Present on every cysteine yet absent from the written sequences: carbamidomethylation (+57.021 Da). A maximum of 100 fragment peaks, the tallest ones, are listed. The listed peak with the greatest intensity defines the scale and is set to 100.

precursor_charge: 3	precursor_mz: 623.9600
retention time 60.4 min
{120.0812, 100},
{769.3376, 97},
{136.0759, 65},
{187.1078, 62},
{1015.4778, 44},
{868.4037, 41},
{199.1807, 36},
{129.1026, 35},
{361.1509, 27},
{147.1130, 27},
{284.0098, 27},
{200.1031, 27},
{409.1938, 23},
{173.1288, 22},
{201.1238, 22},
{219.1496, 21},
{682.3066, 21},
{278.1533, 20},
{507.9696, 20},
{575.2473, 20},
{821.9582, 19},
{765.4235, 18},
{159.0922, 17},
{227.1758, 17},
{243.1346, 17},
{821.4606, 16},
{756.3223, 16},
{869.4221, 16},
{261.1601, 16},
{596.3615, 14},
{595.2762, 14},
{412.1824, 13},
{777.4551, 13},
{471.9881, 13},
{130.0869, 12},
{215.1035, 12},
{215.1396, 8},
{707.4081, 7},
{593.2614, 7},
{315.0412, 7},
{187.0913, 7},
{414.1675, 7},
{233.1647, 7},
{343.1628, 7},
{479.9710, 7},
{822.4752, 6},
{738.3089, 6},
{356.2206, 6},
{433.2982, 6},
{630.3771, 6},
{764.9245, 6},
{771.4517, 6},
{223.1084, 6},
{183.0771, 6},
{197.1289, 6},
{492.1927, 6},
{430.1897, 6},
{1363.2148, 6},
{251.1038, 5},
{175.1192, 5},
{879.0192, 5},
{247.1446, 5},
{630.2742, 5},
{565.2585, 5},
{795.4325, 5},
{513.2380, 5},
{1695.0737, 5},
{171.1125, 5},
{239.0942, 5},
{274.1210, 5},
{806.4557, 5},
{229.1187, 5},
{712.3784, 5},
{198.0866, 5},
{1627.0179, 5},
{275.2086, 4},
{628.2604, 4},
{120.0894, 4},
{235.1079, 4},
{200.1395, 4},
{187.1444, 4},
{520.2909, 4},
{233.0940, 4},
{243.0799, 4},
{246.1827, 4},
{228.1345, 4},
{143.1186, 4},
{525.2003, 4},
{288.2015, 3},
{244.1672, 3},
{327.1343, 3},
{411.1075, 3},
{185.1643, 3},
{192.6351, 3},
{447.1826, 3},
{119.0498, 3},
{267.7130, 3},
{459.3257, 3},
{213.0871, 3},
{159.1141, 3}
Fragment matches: [(147.1130, "y1 +K"), (278.1533, "y2 +M"), (409.1938, "y3 +M"), (595.2762, "y4 +W"), (682.3066, "y5 +S"), (769.3376, "y6 +S"), (868.4037, "y7 +V"), (1015.4778, "y8 +F"), (215.1035, "b2 +DV"), (343.1628, "b3 +Q"), (430.1897, "b4 +S"), (593.2614, "b5 +Y"), (756.3223, "b6 +Y"), (129.1026, "y1-H2O"), (130.0869, "y1-NH3"), (412.1824, "b4-H2O"), (575.2473, "b5-H2O"), (738.3089, "b6-H2O"), (187.1078, "a2"), (565.2585, "a5"), (200.1395, "internal VQ-CO"), (219.1496, "internal VF-CO"), (223.1084, "internal SY-CO"), (228.1345, "internal VQ"), (233.0940, "internal SY-H2O"), (247.1446, "internal VF"), (251.1038, "internal SY"), (274.1210, "internal SW"), (327.1343, "internal YY"), (361.1509, "internal SSW"), (414.1675, "internal SYY"), (492.1927, "internal SSWM"), (513.2380, "internal SYYV"), (120.0812, "immonium F"), (136.0759, "immonium Y"), (159.0922, "immonium W")]
Shortlist:
1. DVQSYYVFVSSWMMK, probability 99%
Modified residues: none
Elemental formula: C87H124N18O24S2
Monoisotopic mass: 1868.8477 Da
Precursor error: +5.6 ppm
Source protein: WASH complex subunit 4 (WASHC4, Q2M389)
Position in protein: 401-415

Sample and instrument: This sample is of Homo sapiens origin. Digestion protease: trypsin. Fragment ions were generated by HCD.